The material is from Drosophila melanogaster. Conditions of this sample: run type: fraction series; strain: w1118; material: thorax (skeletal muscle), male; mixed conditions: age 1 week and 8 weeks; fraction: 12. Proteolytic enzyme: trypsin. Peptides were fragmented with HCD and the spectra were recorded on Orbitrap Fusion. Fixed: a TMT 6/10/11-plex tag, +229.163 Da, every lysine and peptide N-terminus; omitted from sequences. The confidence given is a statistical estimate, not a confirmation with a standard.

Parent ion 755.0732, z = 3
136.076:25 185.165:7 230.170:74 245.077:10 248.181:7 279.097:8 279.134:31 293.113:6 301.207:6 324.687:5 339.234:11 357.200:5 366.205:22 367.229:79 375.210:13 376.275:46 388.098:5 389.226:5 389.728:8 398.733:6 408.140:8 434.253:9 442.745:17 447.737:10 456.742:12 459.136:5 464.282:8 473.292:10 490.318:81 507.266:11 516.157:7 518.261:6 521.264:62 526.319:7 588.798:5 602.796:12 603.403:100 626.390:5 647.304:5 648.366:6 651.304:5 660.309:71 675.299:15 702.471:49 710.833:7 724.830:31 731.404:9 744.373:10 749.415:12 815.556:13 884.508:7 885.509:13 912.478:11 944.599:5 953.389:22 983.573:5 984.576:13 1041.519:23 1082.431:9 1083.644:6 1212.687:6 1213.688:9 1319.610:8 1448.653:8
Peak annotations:
603.40 → y3
490.32 → y2
367.23 → b1
230.17 → tag ion
660.31 → b9^2
521.26 → b7^2
702.47 → y4
376.28 → y1
724.83 → b10^2
136.08 → Y immonium
1041.52 → b7
366.21 → b5-H2O^2
675.30 → int(PPSTYE)
375.21 → b5^2
815.56 → y5
602.80 → b8^2
456.74 → b6^2
749.42 → b5
339.23 → a1
912.48 → b6
245.08 → int(DE)
447.74 → b6-H2O^2
473.29 → y2-NH3
731.40 → b5-H2O
408.14 → int(EYD)
1319.61 → b9
1448.65 → b10
464.28 → b2
279.10 → int(YD)
293.11 → int(YE)
648.37 → b4
944.60 → y6
651.30 → b9-H2O^2
324.69 → b4^2
Proposed peptide: HPPSTYEYDELVLNK, probability 99%
Modified residues: only the fixed ones | Chemical formula: C98[13C]8H161N21[15N]2O31 | Theoretical neutral mass: 2262.1938 Da | Share of listed intensity explained: 77% | Cleavages seen: 13 of 14 | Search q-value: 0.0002